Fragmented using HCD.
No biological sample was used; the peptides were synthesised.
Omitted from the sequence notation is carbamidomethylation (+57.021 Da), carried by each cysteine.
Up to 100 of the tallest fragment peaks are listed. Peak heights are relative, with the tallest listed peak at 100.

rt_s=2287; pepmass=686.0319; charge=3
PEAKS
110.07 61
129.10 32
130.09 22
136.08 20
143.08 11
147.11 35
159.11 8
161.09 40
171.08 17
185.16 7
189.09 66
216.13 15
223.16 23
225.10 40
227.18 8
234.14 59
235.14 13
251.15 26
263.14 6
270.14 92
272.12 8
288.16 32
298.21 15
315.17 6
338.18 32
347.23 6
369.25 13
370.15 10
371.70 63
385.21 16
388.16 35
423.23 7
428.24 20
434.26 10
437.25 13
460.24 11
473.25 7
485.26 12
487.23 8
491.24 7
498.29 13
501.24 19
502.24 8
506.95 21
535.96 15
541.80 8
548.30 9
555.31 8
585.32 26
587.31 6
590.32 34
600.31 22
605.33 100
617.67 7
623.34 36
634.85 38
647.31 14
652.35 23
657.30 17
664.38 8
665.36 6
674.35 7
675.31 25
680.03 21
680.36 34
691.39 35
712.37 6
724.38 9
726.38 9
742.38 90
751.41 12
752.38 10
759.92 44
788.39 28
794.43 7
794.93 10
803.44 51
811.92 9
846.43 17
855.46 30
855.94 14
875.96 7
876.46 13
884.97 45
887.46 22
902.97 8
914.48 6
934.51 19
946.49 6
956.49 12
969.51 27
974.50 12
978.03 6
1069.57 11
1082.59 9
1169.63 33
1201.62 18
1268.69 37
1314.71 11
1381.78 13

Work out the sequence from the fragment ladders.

Neutral precursor mass: 2055.074 Da, from m/z 686.0319 at charge 3+.

Series: y; read from: C-terminus; start: water plus a proton (19.018):
y1 147.11: +128.09 = K
y2 234.14: +87.03 = S
y3 347.23: +113.09 = L/I
y4 434.26: +87.03 = S
y5 548.30: +114.04 = N
y6 605.33: +57.03 = G
y7 742.38: +137.05 = H
y9 969.51: +227.13 = tentatively A + R, or L/I + N, or Q + V, order unknown
y10 1082.59: +113.08 = L/I
y11 1169.63: +87.04 = S
y12 1268.69: +99.06 = V
y13 1381.78: +113.09 = L/I
From the final y ion to the full peptide (MH+): 674.30 = an open gap

We read the b series from the N-terminus, starting from a proton (1.007):
b2 189.09: +188.08 = tentatively S + T, order unknown
b3 288.16: +99.07 = V
b 675.31: +387.15 = an open gap
b 788.39: +113.08 = L/I
b 887.46: +99.07 = V
b 974.50: +87.04 = S
b 1201.62: +227.12 = tentatively A + R, or L/I + N, or Q + V, order unknown
b 1314.71: +113.09 = L/I

The complement of y 969.51 lies 114.04 from b 1201.62: N

That gives (188.08 Da)V(387.15 Da)LVSLNLHGNSLSK; these steps do not settle the rest. L is written for L/I.

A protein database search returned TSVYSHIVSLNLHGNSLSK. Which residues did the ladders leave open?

The gap of 188.08 is TS, calculated 188.080.
The gap of 387.15 is YSH, calculated 387.154.
Its calculated mass is 2055.075 Da, and the precursor gives 2055.074.

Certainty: very strong
Assigned peaks: y1 at 147.11; y2 at 234.14; y3 at 347.23; y4 at 434.26; y5 at 548.30; y6 at 605.33; y7 at 742.38; y7^2 at 371.70; y8^2 at 428.24; y9 at 969.51; y9^2 at 485.26; y10 at 1082.59; y10^2 at 541.80; y11 at 1169.63; y11^2 at 585.32; y12 at 1268.69; y12^2 at 634.85; y13 at 1381.78; y13^2 at 691.39; y14^2 at 759.92; y15^2 at 803.44; y16^2 at 884.97; y16^3 at 590.32; y17^2 at 934.51; y17^3 at 623.34; y18^3 at 652.35; b2 at 189.09; b3 at 288.16; b6 at 675.31; b7 at 788.39; b8 at 887.46; b9 at 974.50; b11 at 1201.62; b12 at 1314.71; b13^2 at 726.38; b15^2 at 811.92; y1-H2O at 129.10; y1-NH3 at 130.09; y2-H2O at 216.13; y6-H2O at 587.31; y7-H2O at 724.38; y14-NH3^2 at 751.41; y15-H2O^2 at 794.43; y15-NH3^2 at 794.93; y16-H2O^2 at 875.96; y16-NH3^2 at 876.46; b2-H2O at 171.08; b3-H2O at 270.14; b6-H2O at 657.30; b9-H2O at 956.49; b10-H2O at 1069.57; b16-H2O^2 at 846.43; b17-H2O^2 at 902.97; b18-H2O^2 at 946.49; a2 at 161.09; a6 at 647.31; precursor-H2O^3 at 680.03; precursor-NH3^3 at 680.36; int HI-CO at 223.16; int SH at 225.10; int VY-CO at 235.14; int HI at 251.15; int VY at 263.14; int SLN at 315.17; int SHI at 338.18; int YSH-H2O at 370.15; int YSH at 388.16; int SHIV at 437.25; int VYSH at 487.23; int YSHI at 501.24; H immonium at 110.07; Y immonium at 136.08